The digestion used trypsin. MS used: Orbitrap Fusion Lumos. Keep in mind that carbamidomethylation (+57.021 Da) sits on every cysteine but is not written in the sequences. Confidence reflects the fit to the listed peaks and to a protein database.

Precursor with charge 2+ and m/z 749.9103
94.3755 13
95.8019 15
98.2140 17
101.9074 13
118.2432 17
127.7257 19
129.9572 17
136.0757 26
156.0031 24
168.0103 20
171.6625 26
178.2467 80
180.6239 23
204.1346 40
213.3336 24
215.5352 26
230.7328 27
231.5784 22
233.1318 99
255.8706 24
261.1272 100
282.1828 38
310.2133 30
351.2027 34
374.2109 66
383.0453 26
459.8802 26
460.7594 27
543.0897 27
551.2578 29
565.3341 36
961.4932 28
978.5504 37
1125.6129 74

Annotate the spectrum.
- y2+ +GK, 204.1346
- y3+ +F, 351.2027
- y5+ +TI, 565.3341
- y8+ +NWL, 978.5504
- y9+ +F, 1125.6129
- b2+ +M[+15.9949]L, 261.1272
- b3+ +I, 374.2109
- b3-CH4SO+, 310.2133
- a2+, 233.1318

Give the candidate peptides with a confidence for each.
M[+15.9949]LIFNWLTIFGK - confident, 99%

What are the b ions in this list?
b2 and b3.

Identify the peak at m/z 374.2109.
m/z 374.2109 = b3+; the first 3 residues (MLI), charge 1+.